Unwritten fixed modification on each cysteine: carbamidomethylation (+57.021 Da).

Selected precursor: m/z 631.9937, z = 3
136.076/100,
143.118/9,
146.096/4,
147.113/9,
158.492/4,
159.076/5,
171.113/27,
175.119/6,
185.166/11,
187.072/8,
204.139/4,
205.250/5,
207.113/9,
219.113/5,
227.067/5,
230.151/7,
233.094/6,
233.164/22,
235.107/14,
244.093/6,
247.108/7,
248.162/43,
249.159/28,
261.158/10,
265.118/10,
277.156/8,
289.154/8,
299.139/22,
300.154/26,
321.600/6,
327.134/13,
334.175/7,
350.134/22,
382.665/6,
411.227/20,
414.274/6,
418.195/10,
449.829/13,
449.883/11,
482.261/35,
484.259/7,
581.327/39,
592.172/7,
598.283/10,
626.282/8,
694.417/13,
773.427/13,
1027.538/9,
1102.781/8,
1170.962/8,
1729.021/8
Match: LGEYYLQN[Deamidated]AFLVAYTK, high; else LGEYYLQ[Deamidated]NAFLVAYTK, very low
The doubt is over which residue is modified.
Molecular formula: C91H132N18O26 | Share of listed intensity explained: 78% | Protein: Alpha-fetoprotein (AFP, P02771) | Location: 422-437 | Taxon: Homo sapiens | Residues whose order the peaks leave open: L1-G2, L6-Q7, N8-F10
Labelled peaks for the leading candidate: {"imm. Y": 136.076, "a2": 143.118, "y1": 147.113, "GE-CO internal": 159.076, "b2": 171.113, "GE internal": 187.072, "AY-CO internal": 207.113, "AF internal": 219.113, "y2-H2O": 230.151, "FL-CO internal": 233.164, "AY internal": 235.107, "QN[Deamidated] internal": 244.093, "YT-H2O internal": 247.108, "y2": 248.162, "YL-CO internal": 249.159, "FL internal": 261.158, "YT internal": 265.118, "YL internal": 277.156, "YY-CO internal": 299.139, "b3": 300.154, "YY internal": 327.134, "VAY internal": 334.175, "GEY internal": 350.134, "y3": 411.227, "y4": 482.261, "y5": 581.327, "a5": 598.283, "b5": 626.282, "y6": 694.417, "y9": 1027.538}

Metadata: Derived from Homo sapiens. Sample conditions: health: Merkel cell carcinoma; material: extracellular vesicles (exosomes) from cell culture; strain: MKL2. The digest was prepared with trypsin. The spectra were recorded with HCD fragmentation.